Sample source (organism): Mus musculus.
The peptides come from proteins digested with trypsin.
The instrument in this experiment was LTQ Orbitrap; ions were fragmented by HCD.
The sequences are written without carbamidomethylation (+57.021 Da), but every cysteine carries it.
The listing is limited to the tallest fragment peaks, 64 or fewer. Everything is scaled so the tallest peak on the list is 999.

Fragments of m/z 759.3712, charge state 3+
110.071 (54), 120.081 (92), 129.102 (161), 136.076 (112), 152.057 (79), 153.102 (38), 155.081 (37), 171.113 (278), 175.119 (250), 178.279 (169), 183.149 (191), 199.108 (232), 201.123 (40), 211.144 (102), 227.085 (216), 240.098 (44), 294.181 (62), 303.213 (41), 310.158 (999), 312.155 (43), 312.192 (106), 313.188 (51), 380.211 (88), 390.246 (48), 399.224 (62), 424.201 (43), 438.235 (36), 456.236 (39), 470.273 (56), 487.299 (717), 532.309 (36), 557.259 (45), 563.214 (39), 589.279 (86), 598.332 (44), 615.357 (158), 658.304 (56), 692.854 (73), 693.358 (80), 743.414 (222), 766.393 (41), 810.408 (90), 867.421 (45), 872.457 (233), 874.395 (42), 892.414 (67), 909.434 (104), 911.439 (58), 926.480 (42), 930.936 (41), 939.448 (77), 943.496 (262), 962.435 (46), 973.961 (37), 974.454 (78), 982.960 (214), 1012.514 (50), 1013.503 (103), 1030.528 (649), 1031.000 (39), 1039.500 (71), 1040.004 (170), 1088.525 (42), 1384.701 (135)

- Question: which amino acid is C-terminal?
  Arginine, R.

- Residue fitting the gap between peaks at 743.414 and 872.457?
  The spacing comes out at 129.043. That corresponds to glutamate (E), residue mass 129.043.

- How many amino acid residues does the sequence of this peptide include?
  19 amino acid residues.

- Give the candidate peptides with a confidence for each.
  TPLSGSDSFK[Biotin]SAEQQPSKR (prob. 90%)

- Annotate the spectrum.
  y4	487.30
y9	1030.53
a2	171.11
y8	943.50
y1	175.12
y7	872.46
b2	199.11
y6	743.41
y16(2+)	982.96
int(PL-CO)	183.15
y17(2+) iso1	1040.00
y5	615.36
y10	1384.70
b3	312.19
y9-NH3	1013.50
int(PL)	211.14
F immonium	120.08
int(SFK[Biotin])	589.28
y10(2+) iso1	693.36
y16-NH3(2+)	974.45
y15(2+)	939.45
y10(2+)	692.85
y17(2+)	1039.50
b4	399.22
b3-H2O	294.18
y4-NH3	470.27
b7	658.30
int(PSK)	313.19
y9-H2O	1012.51
y3	390.25
y13(2+)	867.42
int(PLSGSD)	557.26
y5-NH3	598.33
b9-H2O	874.40
y11(2+)	766.39
y2	303.21
y15-NH3(2+)	930.94
int(LS)	201.12
y16-H2O(2+)	973.96
b5-H2O	438.24